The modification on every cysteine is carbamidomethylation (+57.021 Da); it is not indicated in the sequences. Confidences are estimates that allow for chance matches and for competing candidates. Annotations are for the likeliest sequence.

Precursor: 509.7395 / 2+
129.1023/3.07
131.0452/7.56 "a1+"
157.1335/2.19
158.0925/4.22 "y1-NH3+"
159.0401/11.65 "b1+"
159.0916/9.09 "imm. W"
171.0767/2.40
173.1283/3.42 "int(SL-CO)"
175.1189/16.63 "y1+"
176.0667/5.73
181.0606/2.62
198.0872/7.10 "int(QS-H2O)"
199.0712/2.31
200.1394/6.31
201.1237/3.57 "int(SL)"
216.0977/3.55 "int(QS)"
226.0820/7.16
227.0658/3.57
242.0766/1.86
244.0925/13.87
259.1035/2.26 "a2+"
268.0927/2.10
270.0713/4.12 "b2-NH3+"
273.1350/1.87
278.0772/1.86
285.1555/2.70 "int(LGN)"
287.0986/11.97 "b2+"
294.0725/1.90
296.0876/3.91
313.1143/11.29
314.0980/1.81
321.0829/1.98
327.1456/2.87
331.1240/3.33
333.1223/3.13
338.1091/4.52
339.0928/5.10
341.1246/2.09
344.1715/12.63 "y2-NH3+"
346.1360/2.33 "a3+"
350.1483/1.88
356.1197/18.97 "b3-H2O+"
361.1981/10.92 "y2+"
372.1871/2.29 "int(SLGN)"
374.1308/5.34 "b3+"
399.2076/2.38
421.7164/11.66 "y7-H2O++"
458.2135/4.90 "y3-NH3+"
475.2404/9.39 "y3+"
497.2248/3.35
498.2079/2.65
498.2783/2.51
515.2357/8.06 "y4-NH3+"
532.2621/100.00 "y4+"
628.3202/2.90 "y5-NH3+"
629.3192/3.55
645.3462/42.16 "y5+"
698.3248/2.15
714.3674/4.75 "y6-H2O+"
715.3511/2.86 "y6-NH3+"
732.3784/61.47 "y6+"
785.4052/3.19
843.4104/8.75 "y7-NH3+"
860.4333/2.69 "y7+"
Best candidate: (carb)-DQSLGNWR, probability 99%
Modified residues: carbamylation on the N-terminus; Formula: C42H63N15O15; Monoisotopic mass: 1017.4628 Da; Intensity explained: 77%; Cleavages seen: 7 of 7; Organism: Homo sapiens; Measured neutral mass: 1017.464 Da

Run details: Biological source: Homo sapiens. Recorded for this sample: clinical group: histologically normal; time: adult; material: CD4+ T cells; extract: basic reversed-phase peptide fractionation; method: basic reversed-phase fractionation, LTQ Orbitrap Elite; fraction: 19. Protein digestion was performed with trypsin. Fragmented using HCD.